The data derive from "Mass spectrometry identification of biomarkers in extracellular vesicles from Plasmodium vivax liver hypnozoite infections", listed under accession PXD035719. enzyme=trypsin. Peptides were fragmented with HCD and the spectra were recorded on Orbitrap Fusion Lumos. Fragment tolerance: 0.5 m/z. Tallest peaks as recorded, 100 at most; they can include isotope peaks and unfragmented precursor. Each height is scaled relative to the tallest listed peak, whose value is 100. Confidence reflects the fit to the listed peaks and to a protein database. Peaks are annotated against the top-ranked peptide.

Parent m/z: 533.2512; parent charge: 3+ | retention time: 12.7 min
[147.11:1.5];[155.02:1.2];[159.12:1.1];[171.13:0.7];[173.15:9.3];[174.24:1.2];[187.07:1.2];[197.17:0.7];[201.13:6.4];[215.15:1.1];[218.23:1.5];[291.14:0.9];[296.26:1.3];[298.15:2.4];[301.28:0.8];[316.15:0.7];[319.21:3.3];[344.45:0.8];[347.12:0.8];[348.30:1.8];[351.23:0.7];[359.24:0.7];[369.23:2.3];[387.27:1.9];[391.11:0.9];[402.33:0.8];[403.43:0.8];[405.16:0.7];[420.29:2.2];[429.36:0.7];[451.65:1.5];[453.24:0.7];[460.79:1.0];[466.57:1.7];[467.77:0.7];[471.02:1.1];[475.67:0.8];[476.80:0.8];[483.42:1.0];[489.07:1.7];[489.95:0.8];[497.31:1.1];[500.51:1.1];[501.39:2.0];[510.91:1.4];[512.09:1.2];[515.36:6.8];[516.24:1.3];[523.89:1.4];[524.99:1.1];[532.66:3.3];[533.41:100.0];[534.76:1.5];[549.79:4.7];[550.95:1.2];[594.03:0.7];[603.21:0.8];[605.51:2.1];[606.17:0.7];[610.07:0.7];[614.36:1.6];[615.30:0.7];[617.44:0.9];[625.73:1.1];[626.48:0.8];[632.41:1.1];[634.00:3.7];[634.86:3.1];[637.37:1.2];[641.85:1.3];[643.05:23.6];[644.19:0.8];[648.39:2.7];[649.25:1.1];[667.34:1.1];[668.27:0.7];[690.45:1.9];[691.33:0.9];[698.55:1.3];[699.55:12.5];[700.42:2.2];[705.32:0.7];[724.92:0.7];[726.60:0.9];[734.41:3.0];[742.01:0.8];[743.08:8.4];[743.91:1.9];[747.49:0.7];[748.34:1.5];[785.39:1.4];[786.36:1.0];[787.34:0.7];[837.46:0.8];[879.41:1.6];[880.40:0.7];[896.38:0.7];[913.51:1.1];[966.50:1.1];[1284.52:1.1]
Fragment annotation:
147.11	y1
173.15	a2
201.13	b2
291.14	y3
296.26	b3-H2O
348.30	y4
549.79	y10++
605.51	y11-H2O++
614.36	y11++
634.00	y12-H2O++
643.05	y12++
648.39	y6
649.25	y6 iso1
690.45	y13-H2O++
699.55	y13++
743.08	y14++
785.39	y7
913.51	y8
1284.52	y12
Putative peptide: LSIGEGQQHHM(+31.99)GGSK
Match probability: 90%
Molecular formula: C64H104N22O24S
Calculated monoisotopic mass: 1596.7315 Da
Share of listed intensity explained: 30%
Backbone bonds with an ion: 11 of 14
Observed mass: 1596.732 Da
Order not fixed by the main ion series: G6-Q7, H10-M11, G13-S14